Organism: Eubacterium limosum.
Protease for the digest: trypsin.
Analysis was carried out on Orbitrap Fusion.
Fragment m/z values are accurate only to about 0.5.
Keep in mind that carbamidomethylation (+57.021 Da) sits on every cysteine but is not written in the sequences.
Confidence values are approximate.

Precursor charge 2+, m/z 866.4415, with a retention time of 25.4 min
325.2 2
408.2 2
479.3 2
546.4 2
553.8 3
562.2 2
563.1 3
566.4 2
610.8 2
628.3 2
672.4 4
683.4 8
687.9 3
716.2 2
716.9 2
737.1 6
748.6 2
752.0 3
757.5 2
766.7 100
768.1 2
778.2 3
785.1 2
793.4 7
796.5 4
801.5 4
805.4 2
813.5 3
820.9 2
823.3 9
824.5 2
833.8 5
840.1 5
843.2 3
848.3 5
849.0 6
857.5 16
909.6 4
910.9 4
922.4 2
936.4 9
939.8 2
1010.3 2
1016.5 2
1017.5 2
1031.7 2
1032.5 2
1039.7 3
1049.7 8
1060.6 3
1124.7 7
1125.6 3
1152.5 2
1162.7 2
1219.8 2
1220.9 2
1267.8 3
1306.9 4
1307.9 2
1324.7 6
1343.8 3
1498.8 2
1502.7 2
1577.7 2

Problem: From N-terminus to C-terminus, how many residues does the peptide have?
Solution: Number of residues: 17.

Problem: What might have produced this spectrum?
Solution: AEPQSGILIEQTGSSSK (secure)

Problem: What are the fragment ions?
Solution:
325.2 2 unassigned
408.2 2 unassigned
479.3 2 unassigned
546.4 2 unassigned
553.8 3 unassigned
562.2 2 unassigned
563.1 3 unassigned
566.4 2 y6
610.8 2 unassigned
628.3 2 unassigned
672.4 4 unassigned
683.4 8 b7
687.9 3 unassigned
716.2 2 unassigned
716.9 2 unassigned
737.1 6 unassigned
748.6 2 unassigned
752.0 3 unassigned
757.5 2 unassigned
766.7 100 y15 2+
768.1 2 unassigned
778.2 3 unassigned
785.1 2 unassigned
793.4 7 unassigned
796.5 4 b8
801.5 4 unassigned
805.4 2 unassigned
813.5 3 unassigned
820.9 2 unassigned
823.3 9 y8
824.5 2 unassigned
833.8 5 unassigned
840.1 5 unassigned
843.2 3 unassigned
848.3 5 unassigned
849.0 6 unassigned
857.5 16 prec-H2O 2+
909.6 4 b9
910.9 4 unassigned
922.4 2 unassigned
936.4 9 y9
939.8 2 unassigned
1010.3 2 unassigned
1016.5 2 unassigned
1017.5 2 unassigned
1031.7 2 unassigned
1032.5 2 y10-NH3
1039.7 3 unassigned
1049.7 8 y10
1060.6 3 unassigned
1124.7 7 unassigned
1125.6 3 unassigned
1152.5 2 unassigned
1162.7 2 y11
1219.8 2 unassigned
1220.9 2 unassigned
1267.8 3 b12
1306.9 4 unassigned
1307.9 2 unassigned
1324.7 6 b13
1343.8 3 unassigned
1498.8 2 b15
1502.7 2 unassigned
1577.7 2 unassigned

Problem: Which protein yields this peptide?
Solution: Bifunctional metallophosphatase/5'-nucleotidase (B2M23_11945, A0AAC9QV12), residues 306 to 322.

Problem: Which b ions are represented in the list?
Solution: b7, b8, b9, b12, b13 and b15.

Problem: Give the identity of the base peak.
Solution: You are looking at y15 2+ at m/z 766.7, which corresponds to the last 15 residues (PQSGILIEQTGSSSK), charge 2+.

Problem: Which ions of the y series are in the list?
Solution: y6, y8, y9, y10, y11 and y15.